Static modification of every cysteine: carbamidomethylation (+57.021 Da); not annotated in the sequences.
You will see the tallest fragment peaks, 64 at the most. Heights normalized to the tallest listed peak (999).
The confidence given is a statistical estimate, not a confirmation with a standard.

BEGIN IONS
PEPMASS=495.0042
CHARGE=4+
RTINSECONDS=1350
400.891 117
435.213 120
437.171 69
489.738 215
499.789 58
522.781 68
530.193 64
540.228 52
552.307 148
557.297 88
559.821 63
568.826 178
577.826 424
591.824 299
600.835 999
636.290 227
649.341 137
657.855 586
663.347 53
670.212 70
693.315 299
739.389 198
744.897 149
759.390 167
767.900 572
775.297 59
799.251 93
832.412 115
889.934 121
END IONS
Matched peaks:
y9++	552.31
y10++ +P	600.84
y10+++	400.89
y11++ +N	657.86
y12++ +Y	739.39
y13++ +G	767.90
y14++ +E	832.41
y15++ +D	889.93
y10-H2O++	591.82
y11-NH3++	649.34
y13-NH3++	759.39
Likeliest peptide: VVDEGYNPS[Formyl]YGARPLRR
Assignment confidence: long shot, 35%

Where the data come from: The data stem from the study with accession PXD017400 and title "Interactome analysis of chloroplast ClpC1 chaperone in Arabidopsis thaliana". Organism(s): Arabidopsis thaliana. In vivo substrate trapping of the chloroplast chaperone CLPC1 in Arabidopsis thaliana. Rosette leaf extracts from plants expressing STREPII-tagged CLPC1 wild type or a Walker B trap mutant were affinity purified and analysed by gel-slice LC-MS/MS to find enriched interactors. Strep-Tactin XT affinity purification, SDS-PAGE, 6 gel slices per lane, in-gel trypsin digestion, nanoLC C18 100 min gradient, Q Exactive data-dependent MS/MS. Conditions of this sample: material: rosette leaf, StrepTactin affinity eluate. Protein cleavage by trypsin. Instrument | Q Exactive.